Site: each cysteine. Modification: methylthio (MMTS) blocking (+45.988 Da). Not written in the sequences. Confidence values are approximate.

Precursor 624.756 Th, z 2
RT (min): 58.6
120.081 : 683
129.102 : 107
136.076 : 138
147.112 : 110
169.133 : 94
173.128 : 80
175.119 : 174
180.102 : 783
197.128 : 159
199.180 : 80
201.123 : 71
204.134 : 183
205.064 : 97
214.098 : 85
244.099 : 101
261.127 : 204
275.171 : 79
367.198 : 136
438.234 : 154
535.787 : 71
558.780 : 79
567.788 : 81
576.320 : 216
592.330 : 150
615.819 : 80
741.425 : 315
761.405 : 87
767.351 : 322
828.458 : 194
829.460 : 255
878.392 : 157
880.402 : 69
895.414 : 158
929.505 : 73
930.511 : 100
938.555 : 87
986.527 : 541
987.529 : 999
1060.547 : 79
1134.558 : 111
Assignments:
m/z 120.081: Imm-F
m/z 129.102: y1-H2O
m/z 136.076: Imm-Y
m/z 147.112: y1
m/z 204.134: y2
m/z 367.198: y3
m/z 438.234: y4
m/z 767.351: y7
m/z 878.392: y8-NH3
m/z 895.414: y8
Candidate: CGFQDDVAYGK 99%
Modified residues: only the fixed ones | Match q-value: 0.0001 | From protein: Unconventional myosin-Id (Myo1d, Q63357) | Protein's organism: Rattus norvegicus | Measured neutral mass: 1247.497 Da | Order not fixed by the main ion series: C1-F3, D5-V7
Probable second peptide in the scan: IM[Oxidation]GTSPLQIDR [z=2] - y1 175.119, b2 261.127, y6 741.425, y7 828.458, y8 929.505, y9 986.527

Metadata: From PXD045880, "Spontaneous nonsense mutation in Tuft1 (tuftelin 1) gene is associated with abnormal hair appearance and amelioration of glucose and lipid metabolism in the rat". The biological source of the sample is Rattus norvegicus. Sample details: strain: BXH6 recombinant inbred; material: liver; genotype: wild type. The digest was prepared with trypsin. Peptides were fragmented with HCD and the spectra were recorded on Orbitrap Exploris 480.